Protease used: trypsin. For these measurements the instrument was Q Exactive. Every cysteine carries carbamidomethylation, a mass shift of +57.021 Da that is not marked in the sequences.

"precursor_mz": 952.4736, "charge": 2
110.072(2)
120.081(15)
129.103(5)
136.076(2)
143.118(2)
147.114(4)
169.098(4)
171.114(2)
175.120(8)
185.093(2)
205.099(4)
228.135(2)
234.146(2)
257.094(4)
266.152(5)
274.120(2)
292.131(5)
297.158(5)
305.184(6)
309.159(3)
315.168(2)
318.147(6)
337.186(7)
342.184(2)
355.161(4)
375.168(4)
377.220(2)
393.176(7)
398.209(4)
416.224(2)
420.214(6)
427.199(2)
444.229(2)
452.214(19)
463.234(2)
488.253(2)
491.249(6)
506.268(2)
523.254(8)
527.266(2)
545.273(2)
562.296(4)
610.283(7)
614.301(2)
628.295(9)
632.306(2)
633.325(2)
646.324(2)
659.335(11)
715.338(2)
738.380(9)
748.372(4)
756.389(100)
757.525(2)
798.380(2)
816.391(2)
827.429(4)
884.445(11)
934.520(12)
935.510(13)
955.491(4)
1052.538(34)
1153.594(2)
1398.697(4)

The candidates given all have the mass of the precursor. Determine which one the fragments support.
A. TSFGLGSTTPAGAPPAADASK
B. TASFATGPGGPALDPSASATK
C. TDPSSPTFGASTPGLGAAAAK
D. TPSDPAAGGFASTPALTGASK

Answer: A
The b and y ions that match come to 15 for A, 1 for B, 1 for C and 3 for D.

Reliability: 99%
Fragment matches:
120.081 → imm(F)
129.103 → y1-H2O
143.118 → int GL-CO
147.114 → y1
169.098 → int PA
171.114 → int GL
205.099 → int FG
228.135 → int GLG
234.146 → y2
266.152 → int APP
274.120 → int SFG-H2O
292.131 → int SFG
297.158 → int PAGA
305.184 → y3
315.168 → int GLGS
318.147 → b3-H2O
355.161 → int PAAD
375.168 → b4-H2O
393.176 → b4
420.214 → y4
452.214 → int PPAAD
488.253 → b5-H2O
491.249 → y5
506.268 → b5
523.254 → int PPAADA
545.273 → b6-H2O
632.306 → b7-H2O
659.335 → y7
738.380 → y8-H2O
756.389 → y8
827.429 → y9
884.445 → y10
955.491 → y11
1052.538 → y12
1153.594 → y13
1398.697 → y16